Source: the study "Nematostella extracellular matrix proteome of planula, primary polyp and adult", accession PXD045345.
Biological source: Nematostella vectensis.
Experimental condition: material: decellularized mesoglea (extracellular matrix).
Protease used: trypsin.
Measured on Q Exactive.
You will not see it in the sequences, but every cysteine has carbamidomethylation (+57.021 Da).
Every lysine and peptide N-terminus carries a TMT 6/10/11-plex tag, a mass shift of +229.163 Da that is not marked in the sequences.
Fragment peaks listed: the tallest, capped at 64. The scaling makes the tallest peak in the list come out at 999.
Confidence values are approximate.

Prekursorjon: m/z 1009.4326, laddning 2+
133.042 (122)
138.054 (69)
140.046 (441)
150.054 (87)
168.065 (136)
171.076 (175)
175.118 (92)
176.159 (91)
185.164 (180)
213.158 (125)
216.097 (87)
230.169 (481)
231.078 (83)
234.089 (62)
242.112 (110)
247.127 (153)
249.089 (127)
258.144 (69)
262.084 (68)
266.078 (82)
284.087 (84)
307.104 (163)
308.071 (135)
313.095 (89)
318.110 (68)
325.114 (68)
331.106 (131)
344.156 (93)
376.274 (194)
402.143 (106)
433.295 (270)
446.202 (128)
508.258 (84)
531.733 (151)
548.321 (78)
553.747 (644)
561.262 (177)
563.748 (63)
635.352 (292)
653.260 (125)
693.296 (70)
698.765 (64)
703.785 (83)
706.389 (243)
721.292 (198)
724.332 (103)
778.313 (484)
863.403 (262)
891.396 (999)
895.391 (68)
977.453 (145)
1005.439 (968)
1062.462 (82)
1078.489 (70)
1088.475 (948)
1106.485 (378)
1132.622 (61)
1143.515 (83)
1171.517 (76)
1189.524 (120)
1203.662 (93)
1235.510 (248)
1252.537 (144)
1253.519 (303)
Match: GGGCCGLNTM(ox)CTSAVID
P(correct): 0.99
Modifications: oxidation on M10
Molecular formula: C75[13C]4H133N22[15N]O30S4
Calculated monoisotopic mass: 2016.8576 Da
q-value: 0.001
Organism: Nematostella vectensis
Measured neutral mass: 2016.851 Da
Residues whose order the peaks leave open: G1-C4, C11-V15, I16-D17
Fragment annotation: 133.042: Imm-C(cam) | 230.169: intact tag | 247.127: y2 | 258.144: SAV internal | 561.262: b4 | 693.296: a5 | 721.292: b5 | 778.313: b6 | 863.403: a7 | 891.396: b7 | 1005.439: b8 | 1078.489: a9 | 1088.475: b9-H2O | 1106.485: b9 | 1189.524: b10-CH4SO | 1235.510: b10-H2O | 1253.519: b10